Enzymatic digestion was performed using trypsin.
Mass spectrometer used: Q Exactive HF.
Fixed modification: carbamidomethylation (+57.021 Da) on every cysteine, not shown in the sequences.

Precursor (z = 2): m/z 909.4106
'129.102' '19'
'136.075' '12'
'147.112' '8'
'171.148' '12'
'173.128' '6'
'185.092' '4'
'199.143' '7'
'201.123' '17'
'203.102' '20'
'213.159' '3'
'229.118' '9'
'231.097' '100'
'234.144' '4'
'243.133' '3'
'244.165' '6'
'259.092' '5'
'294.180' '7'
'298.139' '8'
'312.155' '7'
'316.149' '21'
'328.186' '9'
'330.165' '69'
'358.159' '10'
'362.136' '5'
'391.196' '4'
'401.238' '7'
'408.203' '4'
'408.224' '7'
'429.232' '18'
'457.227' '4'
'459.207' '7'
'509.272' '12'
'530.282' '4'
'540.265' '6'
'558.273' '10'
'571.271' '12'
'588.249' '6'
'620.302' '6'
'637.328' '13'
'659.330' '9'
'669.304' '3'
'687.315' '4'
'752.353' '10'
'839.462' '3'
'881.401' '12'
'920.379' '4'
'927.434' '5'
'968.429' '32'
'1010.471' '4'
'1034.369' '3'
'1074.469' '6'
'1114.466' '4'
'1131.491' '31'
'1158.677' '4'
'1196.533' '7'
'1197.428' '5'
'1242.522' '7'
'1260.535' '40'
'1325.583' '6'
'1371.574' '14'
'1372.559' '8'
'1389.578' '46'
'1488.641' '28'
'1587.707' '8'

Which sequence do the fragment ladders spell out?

The precursor ion (m/z 909.4106, charge 2+) has a neutral mass of 1816.807 Da.

In the y series, reading runs from the C-terminus and begins at water plus a proton (19.018):
y1 147.112: +128.094 = K
y2 294.180: +147.068 = F
y3 408.224: +114.044 = N
y4 509.272: +101.048 = T
y5 637.328: +128.056 = Q
y6 752.353: +115.025 = D
y7 881.401: +129.048 = E
y8 968.429: +87.028 = S
y9 1131.491: +163.062 = Y
y10 1260.535: +129.044 = E
y11 1389.578: +129.043 = E
y12 1488.641: +99.063 = V
y13 1587.707: +99.066 = V
Taking the last y ion from MH+ leaves 230.11 = perhaps E + T, or M + V (order unknown)

From the N-terminus, the b series, with one proton (1.007) as its origin:
b2 231.097: +230.090 = perhaps E + T, or M + V (order unknown)
b3 330.165: +99.068 = V
b4 429.232: +99.067 = V
b5 558.273: +129.041 = E
b6 687.315: +129.042 = E

Putting the steps together: (230.090 Da)VVEEYSEDQTNFK. This is not a full sequence.

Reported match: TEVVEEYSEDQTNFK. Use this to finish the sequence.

Gap 230.090 -> TE (230.090)
Calculated mass 1816.800 Da; observed 1816.807 Da.

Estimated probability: 99%
Peak labels: [(147.112, "y1+"), (294.180, "y2+"), (408.224, "y3+"), (509.272, "y4+"), (637.328, "y5+"), (752.353, "y6+"), (881.401, "y7+"), (968.429, "y8+"), (1131.491, "y9+"), (1260.535, "y10+"), (1389.578, "y11+"), (1488.641, "y12+"), (1587.707, "y13+"), (231.097, "b2+"), (330.165, "b3+"), (429.232, "b4+"), (558.273, "b5+"), (687.315, "b6+"), (129.102, "y1-H2O+"), (391.196, "y3-NH3+"), (620.302, "y5-NH3+"), (1114.466, "y9-NH3+"), (1242.522, "y10-H2O+"), (1371.574, "y11-H2O+"), (1372.559, "y11-NH3+"), (312.155, "b3-H2O+"), (540.265, "b5-H2O+"), (669.304, "b6-H2O+"), (203.102, "a2+"), (401.238, "a4+"), (530.282, "a5+"), (171.148, "VV-CO internal"), (199.143, "VV internal"), (201.123, "EV-CO internal"), (229.118, "EV internal"), (259.092, "EE internal"), (328.186, "EVV internal"), (358.159, "VEE internal"), (457.227, "EVVE internal"), (136.075, "immonium Y")]